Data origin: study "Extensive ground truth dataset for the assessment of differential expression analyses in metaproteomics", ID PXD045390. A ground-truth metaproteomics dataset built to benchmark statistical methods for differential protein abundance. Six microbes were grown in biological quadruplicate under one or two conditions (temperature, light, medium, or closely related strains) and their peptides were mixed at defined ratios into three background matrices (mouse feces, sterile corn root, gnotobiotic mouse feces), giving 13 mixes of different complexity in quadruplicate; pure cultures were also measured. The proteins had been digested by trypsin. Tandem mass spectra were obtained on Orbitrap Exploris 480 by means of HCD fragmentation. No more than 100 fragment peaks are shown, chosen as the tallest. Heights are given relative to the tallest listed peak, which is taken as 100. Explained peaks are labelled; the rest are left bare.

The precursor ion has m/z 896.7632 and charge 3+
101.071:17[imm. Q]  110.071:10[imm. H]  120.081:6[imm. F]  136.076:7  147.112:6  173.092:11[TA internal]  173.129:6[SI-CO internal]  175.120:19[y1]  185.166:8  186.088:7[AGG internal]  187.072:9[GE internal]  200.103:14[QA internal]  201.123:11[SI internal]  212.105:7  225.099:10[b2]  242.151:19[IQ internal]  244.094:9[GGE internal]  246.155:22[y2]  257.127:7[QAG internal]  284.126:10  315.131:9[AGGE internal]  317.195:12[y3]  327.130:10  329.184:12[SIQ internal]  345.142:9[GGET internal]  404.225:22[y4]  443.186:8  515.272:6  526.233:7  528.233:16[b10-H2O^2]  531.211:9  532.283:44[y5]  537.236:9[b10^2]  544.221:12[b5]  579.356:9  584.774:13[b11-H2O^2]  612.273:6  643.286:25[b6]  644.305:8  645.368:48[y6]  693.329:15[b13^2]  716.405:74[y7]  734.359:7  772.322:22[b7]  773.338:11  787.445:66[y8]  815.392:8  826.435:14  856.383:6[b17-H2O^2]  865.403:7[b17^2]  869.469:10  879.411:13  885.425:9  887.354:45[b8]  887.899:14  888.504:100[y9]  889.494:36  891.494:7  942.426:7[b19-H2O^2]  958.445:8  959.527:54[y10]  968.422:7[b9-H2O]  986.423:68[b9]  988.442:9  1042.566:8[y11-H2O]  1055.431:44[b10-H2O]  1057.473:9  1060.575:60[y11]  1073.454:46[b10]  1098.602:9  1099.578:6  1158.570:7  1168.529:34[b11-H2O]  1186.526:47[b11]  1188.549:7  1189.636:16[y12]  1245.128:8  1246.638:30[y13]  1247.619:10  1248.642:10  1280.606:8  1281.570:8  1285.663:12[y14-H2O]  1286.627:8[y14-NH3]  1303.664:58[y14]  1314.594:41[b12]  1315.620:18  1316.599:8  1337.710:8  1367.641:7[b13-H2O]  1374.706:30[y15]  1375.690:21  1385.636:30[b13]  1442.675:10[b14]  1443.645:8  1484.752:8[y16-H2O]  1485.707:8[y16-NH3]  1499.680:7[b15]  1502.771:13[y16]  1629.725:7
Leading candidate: HSGFDVEDVSIQAGGETATAAIQSAAR - 99%
Mods: none; Molecular formula: C112H178N34O43; Monoisotopic mass: 2687.2787 Da; Error: -4.1 ppm; Cleavages seen: 23 of 26; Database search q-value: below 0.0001; Species: Rhizobium johnstonii; Observed mass: 2687.268 Da